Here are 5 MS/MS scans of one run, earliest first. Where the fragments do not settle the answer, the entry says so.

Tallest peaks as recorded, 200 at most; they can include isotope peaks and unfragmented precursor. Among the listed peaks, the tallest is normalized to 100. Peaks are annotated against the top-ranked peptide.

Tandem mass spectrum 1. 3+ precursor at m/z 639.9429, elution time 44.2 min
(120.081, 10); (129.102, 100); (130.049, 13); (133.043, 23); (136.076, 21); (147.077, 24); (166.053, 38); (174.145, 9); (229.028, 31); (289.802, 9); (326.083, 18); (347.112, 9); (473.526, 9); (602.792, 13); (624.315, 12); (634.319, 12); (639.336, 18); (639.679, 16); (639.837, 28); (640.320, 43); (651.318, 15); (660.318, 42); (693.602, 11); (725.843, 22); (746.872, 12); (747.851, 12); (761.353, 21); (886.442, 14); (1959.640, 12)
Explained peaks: 166.053 y(1) +M(+15.99), 326.083 y(2) +C(+57.02), 602.792 b(10) 2+, 660.318 b(11) 2+ +D, 725.843 b(12) 2+ +M, 761.353 b(13) 2+ +A, 651.318 b(11)-H2O 2+, 133.043 immonium C(cam), 136.076 immonium Y
Interpretation: KLAEQAERYDDMAAC(+57.02)M(+15.99), probability 90%

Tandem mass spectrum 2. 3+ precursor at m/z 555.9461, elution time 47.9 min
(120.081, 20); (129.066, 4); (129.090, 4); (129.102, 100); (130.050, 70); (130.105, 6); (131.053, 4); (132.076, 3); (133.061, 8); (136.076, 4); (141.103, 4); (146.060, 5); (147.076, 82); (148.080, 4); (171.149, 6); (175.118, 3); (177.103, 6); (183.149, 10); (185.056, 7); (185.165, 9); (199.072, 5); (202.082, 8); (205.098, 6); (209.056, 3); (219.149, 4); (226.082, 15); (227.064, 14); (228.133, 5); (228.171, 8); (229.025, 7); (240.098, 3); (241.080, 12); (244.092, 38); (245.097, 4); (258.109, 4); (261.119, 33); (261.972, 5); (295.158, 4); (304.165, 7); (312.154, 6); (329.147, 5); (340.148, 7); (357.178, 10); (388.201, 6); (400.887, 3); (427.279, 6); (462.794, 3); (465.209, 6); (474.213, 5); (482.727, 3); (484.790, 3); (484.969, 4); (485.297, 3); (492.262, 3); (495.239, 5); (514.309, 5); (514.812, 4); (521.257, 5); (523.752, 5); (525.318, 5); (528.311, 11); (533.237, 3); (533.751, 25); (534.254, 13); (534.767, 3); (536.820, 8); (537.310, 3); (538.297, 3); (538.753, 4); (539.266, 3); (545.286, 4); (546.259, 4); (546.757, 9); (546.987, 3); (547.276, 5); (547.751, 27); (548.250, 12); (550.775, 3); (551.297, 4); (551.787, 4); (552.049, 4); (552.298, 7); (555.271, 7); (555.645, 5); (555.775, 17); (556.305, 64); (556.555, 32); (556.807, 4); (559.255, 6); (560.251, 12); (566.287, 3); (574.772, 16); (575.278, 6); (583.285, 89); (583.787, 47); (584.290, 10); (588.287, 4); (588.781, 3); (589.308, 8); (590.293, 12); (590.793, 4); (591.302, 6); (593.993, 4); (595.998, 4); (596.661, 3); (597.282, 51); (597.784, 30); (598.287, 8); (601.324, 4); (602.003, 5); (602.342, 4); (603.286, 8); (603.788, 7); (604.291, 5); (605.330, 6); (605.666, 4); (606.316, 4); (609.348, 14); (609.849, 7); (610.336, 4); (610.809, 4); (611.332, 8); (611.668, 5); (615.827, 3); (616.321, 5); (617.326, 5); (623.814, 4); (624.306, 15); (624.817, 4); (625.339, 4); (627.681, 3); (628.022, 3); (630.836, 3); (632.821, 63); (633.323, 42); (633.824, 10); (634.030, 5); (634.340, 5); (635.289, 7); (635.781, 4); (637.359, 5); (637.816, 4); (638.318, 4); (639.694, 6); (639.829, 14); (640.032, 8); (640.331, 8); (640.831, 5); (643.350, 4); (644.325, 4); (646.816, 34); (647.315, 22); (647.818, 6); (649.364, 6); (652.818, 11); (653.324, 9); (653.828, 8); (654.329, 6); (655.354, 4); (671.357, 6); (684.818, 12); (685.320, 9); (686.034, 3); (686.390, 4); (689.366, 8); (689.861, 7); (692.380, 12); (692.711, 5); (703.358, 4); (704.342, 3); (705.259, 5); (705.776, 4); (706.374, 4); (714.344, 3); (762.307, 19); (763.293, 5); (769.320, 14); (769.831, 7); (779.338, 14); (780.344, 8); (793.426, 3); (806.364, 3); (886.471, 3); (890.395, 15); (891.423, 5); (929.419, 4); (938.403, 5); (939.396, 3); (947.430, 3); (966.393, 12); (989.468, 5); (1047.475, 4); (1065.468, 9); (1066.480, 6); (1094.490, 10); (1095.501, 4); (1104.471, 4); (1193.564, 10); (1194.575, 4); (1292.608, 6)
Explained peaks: 147.076 y(1) +Q, 261.119 y(2) +N, 639.829 y(12) 2+, 228.171 b(2) +KV, 388.201 b(3) +C(+57.02), 560.251 b(5) +GD, 762.307 b(7) +SD, 890.395 b(8) +K, 947.430 b(9) +G, 474.213 b(9) 2+, 1094.490 b(10) +F, 547.751 b(10) 2+, 1193.564 b(11) +V, 597.282 b(11) 2+, 1292.608 b(12) +V, 646.816 b(12) 2+, 703.358 b(13) 2+ +I, 129.066 y(1)-H2O, 130.050 y(1)-NH3, 244.092 y(2)-NH3, 357.178 y(3)-NH3, 545.286 y(10)-NH3 2+, 929.419 b(9)-H2O, 465.209 b(9)-H2O 2+, 538.753 b(10)-H2O 2+, 588.287 b(11)-H2O 2+, 588.781 b(11)-NH3 2+, 637.816 b(12)-H2O 2+, 304.165 internal GFV, 120.081 immonium F, 131.053 y(1)-NH3 isotope, 148.080 y(1) isotope, 245.097 y(2)-NH3 isotope, 548.250 b(10) 2+ isotope, 597.784 b(11) 2+ isotope, 598.287 b(11) 2+ 2nd isotope, 638.318 b(12)-H2O 2+ isotope, 640.331 y(12) 2+ isotope, 640.831 y(12) 2+ 2nd isotope, 647.315 b(12) 2+ isotope, 647.818 b(12) 2+ 2nd isotope, 1095.501 b(10) isotope, 1194.575 b(11) isotope
Interpretation: KVC(+57.02)GDSDKGFVVINQ, probability 99%

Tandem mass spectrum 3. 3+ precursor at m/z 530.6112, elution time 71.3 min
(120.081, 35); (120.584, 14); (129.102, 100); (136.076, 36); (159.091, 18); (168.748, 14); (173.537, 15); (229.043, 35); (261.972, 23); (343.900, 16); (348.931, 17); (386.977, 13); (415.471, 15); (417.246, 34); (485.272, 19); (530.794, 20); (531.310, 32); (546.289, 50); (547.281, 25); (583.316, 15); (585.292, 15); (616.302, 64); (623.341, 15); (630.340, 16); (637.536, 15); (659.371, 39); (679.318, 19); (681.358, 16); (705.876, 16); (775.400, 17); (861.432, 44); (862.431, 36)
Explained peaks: 417.246 y(3) +ERL, 546.289 y(4) +E, 659.371 y(5) +L, 861.432 y(7) +SD, 485.272 b(4), 120.081 b(2)-H2O 2+, 120.584 b(2)-H2O 2+ isotope, 862.431 y(7) isotope
Interpretation: KQEVMISDLEERL, probability 99%

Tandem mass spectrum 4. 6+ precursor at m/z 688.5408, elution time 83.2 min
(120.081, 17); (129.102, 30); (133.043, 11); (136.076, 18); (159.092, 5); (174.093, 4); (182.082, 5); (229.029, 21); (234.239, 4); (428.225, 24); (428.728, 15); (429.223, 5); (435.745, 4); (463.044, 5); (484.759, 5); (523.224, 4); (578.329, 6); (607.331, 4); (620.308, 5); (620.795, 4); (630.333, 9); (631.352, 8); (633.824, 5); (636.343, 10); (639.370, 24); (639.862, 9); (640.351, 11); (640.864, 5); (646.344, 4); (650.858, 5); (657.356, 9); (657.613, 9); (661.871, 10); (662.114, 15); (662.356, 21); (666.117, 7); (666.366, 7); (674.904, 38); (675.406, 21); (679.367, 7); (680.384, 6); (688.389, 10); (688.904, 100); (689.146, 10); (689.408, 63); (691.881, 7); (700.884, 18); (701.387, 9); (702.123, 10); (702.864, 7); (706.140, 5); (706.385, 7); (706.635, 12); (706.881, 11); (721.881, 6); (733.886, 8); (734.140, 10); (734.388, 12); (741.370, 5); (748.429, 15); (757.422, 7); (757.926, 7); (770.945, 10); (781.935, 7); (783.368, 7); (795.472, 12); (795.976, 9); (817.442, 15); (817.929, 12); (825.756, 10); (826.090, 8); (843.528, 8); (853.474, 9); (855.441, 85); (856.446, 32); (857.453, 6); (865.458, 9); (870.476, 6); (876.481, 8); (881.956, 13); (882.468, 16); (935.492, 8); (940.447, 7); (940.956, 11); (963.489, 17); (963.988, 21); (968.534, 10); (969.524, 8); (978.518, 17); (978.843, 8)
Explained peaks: 630.333 y(5), 855.441 y(7) +PQ, 428.225 y(7) 2+, 968.534 y(8) +I, 484.759 y(8) 2+, 661.871 y(11) 2+ +QII, 795.472 b(14) 2+, 935.492 b(25) 3+, 741.370 y(6)-NH3, 120.081 b(3)-H2O 2+, 674.904 b(12)-NH3 2+, 133.043 immonium C(cam), 428.728 y(7) 2+ isotope, 675.406 b(12)-NH3 2+ isotope, 795.976 b(14) 2+ isotope, 856.446 y(7) isotope, 857.453 y(7) 2nd isotope
Interpretation: KAGQVIRIIC(+57.02)ILSHPIKNTNDANSC(+57.02)QIIIPQNQVNR, probability 60%

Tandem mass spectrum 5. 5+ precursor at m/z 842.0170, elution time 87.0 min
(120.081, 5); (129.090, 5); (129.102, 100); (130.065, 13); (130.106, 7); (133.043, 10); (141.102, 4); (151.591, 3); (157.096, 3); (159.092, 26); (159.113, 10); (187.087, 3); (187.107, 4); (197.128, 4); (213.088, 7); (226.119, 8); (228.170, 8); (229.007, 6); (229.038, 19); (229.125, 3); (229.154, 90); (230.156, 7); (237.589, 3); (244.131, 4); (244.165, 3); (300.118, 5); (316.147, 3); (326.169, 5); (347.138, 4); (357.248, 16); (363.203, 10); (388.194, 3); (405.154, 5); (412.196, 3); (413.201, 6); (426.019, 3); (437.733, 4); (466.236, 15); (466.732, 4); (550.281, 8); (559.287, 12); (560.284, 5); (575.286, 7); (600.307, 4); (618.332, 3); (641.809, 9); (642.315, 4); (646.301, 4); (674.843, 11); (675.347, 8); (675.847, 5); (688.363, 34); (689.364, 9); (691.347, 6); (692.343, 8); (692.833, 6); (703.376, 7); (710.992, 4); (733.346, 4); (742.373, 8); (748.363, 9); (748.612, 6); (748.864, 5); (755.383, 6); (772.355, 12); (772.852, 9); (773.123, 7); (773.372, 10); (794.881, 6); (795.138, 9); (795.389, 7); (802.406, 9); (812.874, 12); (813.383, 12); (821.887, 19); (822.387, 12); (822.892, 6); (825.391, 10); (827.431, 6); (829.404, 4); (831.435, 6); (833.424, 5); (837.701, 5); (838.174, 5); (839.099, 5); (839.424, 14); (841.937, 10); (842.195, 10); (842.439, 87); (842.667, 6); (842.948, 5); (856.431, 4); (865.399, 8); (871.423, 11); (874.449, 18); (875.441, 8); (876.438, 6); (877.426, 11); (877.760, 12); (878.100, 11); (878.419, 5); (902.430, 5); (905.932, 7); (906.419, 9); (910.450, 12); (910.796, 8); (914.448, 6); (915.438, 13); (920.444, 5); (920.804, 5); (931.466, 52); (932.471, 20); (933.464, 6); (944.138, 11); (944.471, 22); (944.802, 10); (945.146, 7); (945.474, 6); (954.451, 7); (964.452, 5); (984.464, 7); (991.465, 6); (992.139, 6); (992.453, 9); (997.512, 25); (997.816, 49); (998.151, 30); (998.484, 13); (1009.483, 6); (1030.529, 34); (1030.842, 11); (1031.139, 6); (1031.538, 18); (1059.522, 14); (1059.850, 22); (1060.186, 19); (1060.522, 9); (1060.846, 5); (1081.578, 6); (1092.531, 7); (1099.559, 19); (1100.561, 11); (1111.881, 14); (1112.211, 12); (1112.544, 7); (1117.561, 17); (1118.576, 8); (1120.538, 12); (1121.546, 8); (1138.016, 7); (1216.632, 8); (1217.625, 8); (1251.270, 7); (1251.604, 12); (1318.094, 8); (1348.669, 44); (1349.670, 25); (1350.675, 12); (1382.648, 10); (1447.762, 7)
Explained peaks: 229.154 y(2) +PL, 357.248 y(3) +K, 703.376 y(6) +SC(+57.02)V, 831.435 y(7) +Q, 1348.669 y(11), 674.843 y(11) 2+, 1447.762 y(12) +V, 839.099 y(22) 3+, 877.426 y(23) 3+ +D, 910.450 y(24) 3+ +V, 944.138 y(25) 3+ +T, 1059.522 y(28) 3+ +SVC(+57.02), 1092.531 y(29) 3+ +V, 363.203 b(3) +KFS, 575.286 b(5) +PD, 688.363 b(6) +L, 874.449 b(7) +W, 437.733 b(7) 2+, 931.466 b(8) +G, 466.236 b(8) 2+, 1030.529 b(9) +V, 1117.561 b(10) +S, 559.287 b(10) 2+, 1216.632 b(11) +V, 920.444 b(25) 3+, 856.431 b(7)-H2O, 914.448 b(8)-NH3, 1099.559 b(10)-H2O, 550.281 b(10)-H2O 2+, 600.307 b(11)-NH3 2+, 1120.538 b(20)-NH3 2+, 129.102 internal GV-CO, 157.096 internal GV, 159.113 internal VS-CO, 187.107 internal VS, 197.128 internal VP, 213.088 internal PD, 226.119 internal GVS-H2O, 228.170 internal KV, 244.131 internal GVS, 300.118 internal SPD, 316.147 internal TVD, 326.169 internal PDL, 347.138 internal SVC(+57.02), 413.201 internal SPDL, 646.301 internal PFC(+57.02)LQ, 120.081 immonium F, 133.043 immonium C(cam), 159.092 immonium W, 130.106 internal GV-CO isotope, 230.156 y(2) isotope, 675.347 y(11) 2+ isotope, 675.847 y(11) 2+ 2nd isotope, 689.364 b(6) isotope, 877.760 y(23) 3+ isotope, 878.100 y(23) 3+ 2nd isotope, 932.471 b(8) isotope, 944.471 y(25) 3+ isotope, 944.802 y(25) 3+ 2nd isotope, 1031.538 b(9) isotope, 1059.850 y(28) 3+ isotope, 1060.186 y(28) 3+ 2nd isotope, 1060.522 y(28) 3+ 3rd isotope, 1100.561 b(10)-H2O isotope, 1217.625 b(11) isotope, 1349.670 y(11) isotope, 1350.675 y(11) 2nd isotope
Interpretation: KFSPDLWGVSVC(+57.02)TVDGQRHSTGDTKVPFC(+57.02)LQSC(+57.02)VKPL, probability 99%

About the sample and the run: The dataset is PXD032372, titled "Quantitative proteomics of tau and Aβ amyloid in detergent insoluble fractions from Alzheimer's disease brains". organism=Homo sapiens. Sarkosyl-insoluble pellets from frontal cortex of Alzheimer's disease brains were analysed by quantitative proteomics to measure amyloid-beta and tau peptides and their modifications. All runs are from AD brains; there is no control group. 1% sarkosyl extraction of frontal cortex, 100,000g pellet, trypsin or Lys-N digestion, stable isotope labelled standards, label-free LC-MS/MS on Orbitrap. Recorded for this sample: material: frontal cortex; clinical group: Alzheimer's disease. Enzymatic digestion was performed using Lys-N. Fragmentation by HCD; spectra measured on Orbitrap Eclipse.